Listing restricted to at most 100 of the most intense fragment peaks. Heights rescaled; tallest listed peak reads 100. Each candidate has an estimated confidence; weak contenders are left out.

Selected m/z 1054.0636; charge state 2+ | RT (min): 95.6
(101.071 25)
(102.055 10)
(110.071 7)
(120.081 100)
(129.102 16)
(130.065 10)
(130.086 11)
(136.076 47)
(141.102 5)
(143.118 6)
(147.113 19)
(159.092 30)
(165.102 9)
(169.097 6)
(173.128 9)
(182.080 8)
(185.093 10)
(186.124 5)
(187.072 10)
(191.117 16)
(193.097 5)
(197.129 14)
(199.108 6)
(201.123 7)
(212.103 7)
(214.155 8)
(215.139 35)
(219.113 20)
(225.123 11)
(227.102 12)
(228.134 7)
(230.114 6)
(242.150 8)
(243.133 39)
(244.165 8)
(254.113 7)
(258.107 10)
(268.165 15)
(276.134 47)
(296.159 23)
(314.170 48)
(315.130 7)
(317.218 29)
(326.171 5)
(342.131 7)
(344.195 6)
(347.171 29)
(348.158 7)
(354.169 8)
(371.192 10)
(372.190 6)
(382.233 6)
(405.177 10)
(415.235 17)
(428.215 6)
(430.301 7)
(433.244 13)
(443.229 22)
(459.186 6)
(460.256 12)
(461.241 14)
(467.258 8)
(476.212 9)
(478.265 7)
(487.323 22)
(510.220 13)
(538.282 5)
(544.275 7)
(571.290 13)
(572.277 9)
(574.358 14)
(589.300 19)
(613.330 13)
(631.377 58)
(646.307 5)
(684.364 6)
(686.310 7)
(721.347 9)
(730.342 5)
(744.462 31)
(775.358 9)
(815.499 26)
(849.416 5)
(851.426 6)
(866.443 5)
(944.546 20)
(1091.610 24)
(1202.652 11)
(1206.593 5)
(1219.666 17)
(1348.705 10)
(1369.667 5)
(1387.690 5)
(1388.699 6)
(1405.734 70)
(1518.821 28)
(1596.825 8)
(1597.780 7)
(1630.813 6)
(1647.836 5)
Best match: ELAFQIGEQFEALGSGIGIK 0.90
Modifications: none | Chemical formula: C96H151N23O30 | Calculated monoisotopic mass: 2106.0997 Da | Mass error: +6.1 ppm | Share of listed intensity explained: 70% | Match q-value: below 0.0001 | Protein: ATP-dependent RNA helicase DDX47 (pths, Q9VIF6) | Protein positions: 140-159 | Organism: Drosophila melanogaster | Measured neutral mass: 2106.113 Da | Residues whose order the peaks leave open: E1-L2, G18-I19
Peak assignments: 101.071 (Q immonium), 102.055 (a1), 120.081 (F immonium), 129.102 (y1-H2O), 130.086 (y1-NH3), 147.113 (y1), 187.072 (internal GE), 191.117 (internal AF-CO), 214.155 (internal QI-CO), 215.139 (a2), 219.113 (internal AF), 225.123 (b2-H2O), 228.134 (internal GIG), 230.114 (internal EQ-CO), 242.150 (internal QI), 243.133 (b2), 258.107 (internal EQ), 276.134 (internal FQ), 296.159 (b3-H2O), 314.170 (b3), 315.130 (internal GEQ), 317.218 (y3), 347.171 (internal AFQ), 348.158 (internal FEA), 371.192 (internal EALG), 405.177 (internal EQF), 428.215 (internal QIGE), 430.301 (y4), 433.244 (a4), 443.229 (b4-H2O), 460.256 (internal LAFQ), 461.241 (b4), 476.212 (internal QFEA), 487.323 (y5), 571.290 (b5-H2O), 572.277 (b5-NH3), 574.358 (y6), 589.300 (b5), 631.377 (y7), 684.364 (b6-H2O), 744.462 (y8), 815.499 (y9), 944.546 (y10), 1091.610 (y11), 1202.652 (y12-NH3), 1219.666 (y12), 1348.705 (y13), 1388.699 (y14-NH3), 1405.734 (y14), 1518.821 (y15)

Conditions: Sample: Drosophila melanogaster. The digesting enzyme was trypsin. Instrument: Q Exactive (fragmentation by HCD).